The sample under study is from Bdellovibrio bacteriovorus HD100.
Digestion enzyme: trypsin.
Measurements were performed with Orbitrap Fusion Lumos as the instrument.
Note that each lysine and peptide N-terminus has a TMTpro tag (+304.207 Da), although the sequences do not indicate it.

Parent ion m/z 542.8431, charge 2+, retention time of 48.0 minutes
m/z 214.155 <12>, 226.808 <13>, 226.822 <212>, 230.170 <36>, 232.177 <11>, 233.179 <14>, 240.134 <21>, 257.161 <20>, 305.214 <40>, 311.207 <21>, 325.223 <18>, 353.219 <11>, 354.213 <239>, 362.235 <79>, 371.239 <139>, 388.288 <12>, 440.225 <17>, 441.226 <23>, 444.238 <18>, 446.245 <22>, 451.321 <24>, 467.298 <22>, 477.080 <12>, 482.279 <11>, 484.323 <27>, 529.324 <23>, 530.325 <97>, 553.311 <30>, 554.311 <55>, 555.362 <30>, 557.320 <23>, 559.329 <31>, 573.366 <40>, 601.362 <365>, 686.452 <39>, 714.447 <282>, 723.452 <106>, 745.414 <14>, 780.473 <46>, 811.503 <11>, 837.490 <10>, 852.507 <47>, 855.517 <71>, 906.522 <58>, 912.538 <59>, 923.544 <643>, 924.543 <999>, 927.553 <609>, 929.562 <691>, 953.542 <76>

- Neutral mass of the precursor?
  1083.672 Da, obtained as 2 × (m/z − 1.00728).

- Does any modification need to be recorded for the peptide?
  None to report.

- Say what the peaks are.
  240.134 (int PAA), 257.161 (y2-NH3), 305.214 (cleaved tag), 353.219 (int PAAI), 354.213 (y3-NH3), 362.235 (b1), 371.239 (y3), 467.298 (y4-NH3), 484.323 (y4), 530.325 (b3), 555.362 (y5), 573.366 (a4), 601.362 (b4), 686.452 (a5), 714.447 (b5), 723.452 (y7), 811.503 (b6)

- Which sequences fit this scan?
  GPAAIPVR (near certain, 99%)